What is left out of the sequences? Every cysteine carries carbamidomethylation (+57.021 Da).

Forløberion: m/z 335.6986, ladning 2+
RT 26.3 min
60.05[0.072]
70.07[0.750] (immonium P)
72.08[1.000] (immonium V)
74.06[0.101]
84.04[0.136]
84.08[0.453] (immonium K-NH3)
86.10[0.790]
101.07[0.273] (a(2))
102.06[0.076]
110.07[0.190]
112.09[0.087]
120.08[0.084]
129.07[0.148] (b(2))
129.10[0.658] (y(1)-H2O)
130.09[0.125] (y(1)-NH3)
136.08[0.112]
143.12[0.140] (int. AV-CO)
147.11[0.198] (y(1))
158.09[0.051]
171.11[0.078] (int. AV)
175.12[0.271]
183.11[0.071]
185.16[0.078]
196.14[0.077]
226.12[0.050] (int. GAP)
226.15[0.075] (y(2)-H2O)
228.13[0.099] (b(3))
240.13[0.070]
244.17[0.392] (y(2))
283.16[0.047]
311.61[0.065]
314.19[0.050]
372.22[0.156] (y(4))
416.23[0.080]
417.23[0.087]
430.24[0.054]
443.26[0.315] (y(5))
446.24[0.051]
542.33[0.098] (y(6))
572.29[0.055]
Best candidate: GAVAGAPK (confidence 0.98)
PTMs: none
Calculated monoisotopic mass: 669.3810 Da
Precursor error: +2.5 ppm
Bond coverage: 5 of 7
From protein: Nestin (NES, P48681)
Residues: 1475-1482

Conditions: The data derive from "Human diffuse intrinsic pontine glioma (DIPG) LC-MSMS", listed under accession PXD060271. Taxon: Homo sapiens. Sample details: material: cells; extract: anti-Flag immunoprecipitation. Enzyme: trypsin. Data were collected with HCD fragmentation on Q Exactive HF.